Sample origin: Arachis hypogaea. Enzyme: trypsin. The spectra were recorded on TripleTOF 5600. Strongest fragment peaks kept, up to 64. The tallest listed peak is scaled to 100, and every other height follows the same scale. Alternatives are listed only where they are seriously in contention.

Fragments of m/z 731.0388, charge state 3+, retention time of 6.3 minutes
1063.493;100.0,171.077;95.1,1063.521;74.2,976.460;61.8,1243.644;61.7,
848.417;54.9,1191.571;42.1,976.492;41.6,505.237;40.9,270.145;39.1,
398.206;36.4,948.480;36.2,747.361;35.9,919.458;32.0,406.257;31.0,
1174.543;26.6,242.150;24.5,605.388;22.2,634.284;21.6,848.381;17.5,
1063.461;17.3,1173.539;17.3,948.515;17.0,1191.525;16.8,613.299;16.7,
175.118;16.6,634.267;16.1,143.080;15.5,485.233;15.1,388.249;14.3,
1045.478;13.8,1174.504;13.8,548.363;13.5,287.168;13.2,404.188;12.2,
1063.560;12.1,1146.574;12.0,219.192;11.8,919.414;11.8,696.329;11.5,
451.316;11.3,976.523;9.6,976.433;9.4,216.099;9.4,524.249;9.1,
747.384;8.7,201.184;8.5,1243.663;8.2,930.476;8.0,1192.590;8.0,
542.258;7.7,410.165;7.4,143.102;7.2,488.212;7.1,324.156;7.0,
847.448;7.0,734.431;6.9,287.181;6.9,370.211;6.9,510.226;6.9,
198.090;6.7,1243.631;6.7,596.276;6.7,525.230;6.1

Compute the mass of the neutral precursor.
Taking the proton mass 1.00728 off the m/z and then multiplying by 3 gives 2190.095 Da.

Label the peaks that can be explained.
406.257 is b1 | 451.316 is y1 | 548.363 is y2 | 605.388 is y3 | 734.431 is y4 | 847.448 is b5 | 930.476 is b6-H2O | 948.480 is b6 | 1146.574 is y8 | 1243.644 is y9

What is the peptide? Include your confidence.
[iTRAQ8plex]-TPQSETPPEGEEGPK[iTRAQ8plex]
How sure: confident, 99%